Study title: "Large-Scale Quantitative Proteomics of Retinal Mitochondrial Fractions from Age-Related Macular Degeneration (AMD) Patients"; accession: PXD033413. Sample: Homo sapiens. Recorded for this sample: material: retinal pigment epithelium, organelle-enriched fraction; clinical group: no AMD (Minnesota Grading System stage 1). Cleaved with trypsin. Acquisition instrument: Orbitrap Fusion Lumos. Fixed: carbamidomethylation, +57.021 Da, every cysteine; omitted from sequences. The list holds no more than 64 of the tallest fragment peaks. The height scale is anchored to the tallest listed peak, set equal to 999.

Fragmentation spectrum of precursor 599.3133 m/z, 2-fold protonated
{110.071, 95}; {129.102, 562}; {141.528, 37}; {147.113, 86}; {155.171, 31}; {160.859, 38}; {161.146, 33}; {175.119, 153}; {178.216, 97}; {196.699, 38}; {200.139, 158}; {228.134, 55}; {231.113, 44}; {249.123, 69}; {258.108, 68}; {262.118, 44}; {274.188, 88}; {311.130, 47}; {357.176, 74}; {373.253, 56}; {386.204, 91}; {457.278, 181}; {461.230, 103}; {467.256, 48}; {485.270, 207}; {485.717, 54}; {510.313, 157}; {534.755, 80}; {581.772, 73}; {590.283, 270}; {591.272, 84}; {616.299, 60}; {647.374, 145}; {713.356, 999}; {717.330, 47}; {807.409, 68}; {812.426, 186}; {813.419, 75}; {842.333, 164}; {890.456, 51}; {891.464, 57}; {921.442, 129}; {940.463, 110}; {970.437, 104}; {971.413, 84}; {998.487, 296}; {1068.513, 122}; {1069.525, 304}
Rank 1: KAGEVPSPEAGR (99%)
Chemical formula: C50H84N16O18
Monoisotopic mass: 1196.6149 Da
Intensity explained: 45%
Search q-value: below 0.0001
Protein's organism: Homo sapiens
Order taken from the database: G3-E4, S7-G11
Peak identities:
- y1, 175.119
- b2, 200.139
- int AGE, 258.108
- int AGEV, 357.176
- b4, 386.204
- a5, 457.278
- b5-H2O, 467.256
- b5, 485.270
- y6, 616.299
- y7, 713.356
- y8, 812.426
- y10, 998.487
- y11, 1069.525